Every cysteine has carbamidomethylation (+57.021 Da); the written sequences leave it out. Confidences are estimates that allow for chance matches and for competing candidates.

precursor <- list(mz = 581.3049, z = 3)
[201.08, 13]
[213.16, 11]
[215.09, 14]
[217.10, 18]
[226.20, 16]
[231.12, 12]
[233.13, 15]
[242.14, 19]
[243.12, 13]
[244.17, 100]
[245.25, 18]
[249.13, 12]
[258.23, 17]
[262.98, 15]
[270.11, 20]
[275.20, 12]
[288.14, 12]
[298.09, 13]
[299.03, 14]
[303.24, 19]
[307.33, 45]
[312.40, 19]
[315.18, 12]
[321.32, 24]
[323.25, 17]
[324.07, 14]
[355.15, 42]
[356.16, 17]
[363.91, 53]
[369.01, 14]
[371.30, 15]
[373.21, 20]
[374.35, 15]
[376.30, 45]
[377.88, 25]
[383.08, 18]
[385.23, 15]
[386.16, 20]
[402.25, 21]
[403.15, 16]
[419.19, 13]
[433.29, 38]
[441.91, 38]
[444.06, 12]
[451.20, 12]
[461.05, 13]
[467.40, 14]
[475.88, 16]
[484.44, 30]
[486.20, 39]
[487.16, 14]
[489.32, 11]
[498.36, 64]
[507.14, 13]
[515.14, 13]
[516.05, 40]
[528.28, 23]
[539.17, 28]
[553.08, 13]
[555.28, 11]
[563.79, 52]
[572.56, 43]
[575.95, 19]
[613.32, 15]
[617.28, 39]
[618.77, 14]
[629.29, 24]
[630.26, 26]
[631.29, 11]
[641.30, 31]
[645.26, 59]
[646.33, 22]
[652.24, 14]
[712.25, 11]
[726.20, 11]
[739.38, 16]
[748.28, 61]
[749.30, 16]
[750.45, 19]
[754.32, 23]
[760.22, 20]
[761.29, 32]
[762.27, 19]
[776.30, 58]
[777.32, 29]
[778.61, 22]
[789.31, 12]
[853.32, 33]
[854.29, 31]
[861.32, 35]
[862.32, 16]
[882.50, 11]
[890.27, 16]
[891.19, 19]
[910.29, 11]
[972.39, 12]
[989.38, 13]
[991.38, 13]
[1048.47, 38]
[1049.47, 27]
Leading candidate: RLLDMM(+15.99)INSIYTQK (confidence 55%) / RLLDM(+15.99)MINSIYTQK (confidence 45%)
Too few site-determining ions to place the modification firmly.
Protein: Chaperone protein HtpG (htpG, P46208)
Organism: Bacillus subtilis
Fragment ions (top candidate):
* 275.20 = y2
* 376.30 = y3
* 539.17 = y4
* 652.24 = y5
* 739.38 = y6
* 853.32 = y7
* 270.11 = b2
* 383.08 = b3
* 498.36 = b4
* 629.29 = b5
* 315.18 = b5^2
* 776.30 = b6
* 242.14 = a2
* 355.15 = a3
* 777.32 = b6 iso1

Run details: Sample species: Bacillus subtilis subsp. subtilis NCIB 3610 = ATCC 6051 = DSM 10. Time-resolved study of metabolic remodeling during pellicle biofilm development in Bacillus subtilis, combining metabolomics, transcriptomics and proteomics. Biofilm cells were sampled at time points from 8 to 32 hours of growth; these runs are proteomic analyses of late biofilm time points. Sample conditions: strain: NCIB 3610; material: pellicle biofilm cells; time: 28 h. For digestion, trypsin was used. Method used for fragmentation: HCD. Fragment m/z values are accurate only to about 0.5.